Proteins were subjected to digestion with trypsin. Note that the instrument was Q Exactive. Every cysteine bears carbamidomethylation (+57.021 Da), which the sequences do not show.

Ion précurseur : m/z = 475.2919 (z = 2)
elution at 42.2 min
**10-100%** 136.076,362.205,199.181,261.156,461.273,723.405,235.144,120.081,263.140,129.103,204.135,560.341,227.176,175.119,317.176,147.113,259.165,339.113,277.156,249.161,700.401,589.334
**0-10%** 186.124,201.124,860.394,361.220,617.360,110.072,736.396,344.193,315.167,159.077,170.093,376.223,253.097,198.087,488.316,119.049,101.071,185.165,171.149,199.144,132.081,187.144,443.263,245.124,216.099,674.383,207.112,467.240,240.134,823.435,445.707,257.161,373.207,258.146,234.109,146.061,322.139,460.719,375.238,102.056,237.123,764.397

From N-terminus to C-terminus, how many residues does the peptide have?
The peptide has 9 residues.

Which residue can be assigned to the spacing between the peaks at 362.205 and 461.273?
The gap comes to 99.068. The residue that fits is valine (V), residue mass 99.068.

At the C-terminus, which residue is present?
Lysine, symbol K.

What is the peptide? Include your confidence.
LLYVVTGGK - firm, 99%

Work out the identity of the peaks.
136.076 immonium Y | 362.205 y4 | 199.181 a2 | 261.156 y3 | 461.273 y5 | 723.405 y7 | 235.144 internal-YV-CO | 263.140 internal-YV | 129.103 y1-H2O | 204.135 y2 | 560.341 y6 | 227.176 b2 | 147.113 y1 | 277.156 internal-LY | 249.161 internal-LY-CO | 186.124 y2-H2O | 201.124 internal-VT | 344.193 y4-H2O | 315.167 internal-VTGG | 159.077 internal-TG | 376.223 internal-LYV | 198.087 internal-TGG-H2O | 171.149 internal-VV-CO | 199.144 internal-VV | 443.263 y5-H2O | 216.099 internal-TGG | 240.134 internal-VTG-H2O | 258.146 internal-VTG

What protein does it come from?
Sodium ion-translocating decarboxylase, beta subunit (HMPREF9195_01430, A0AA87NSP9, Treponema medium), residues 311 to 319.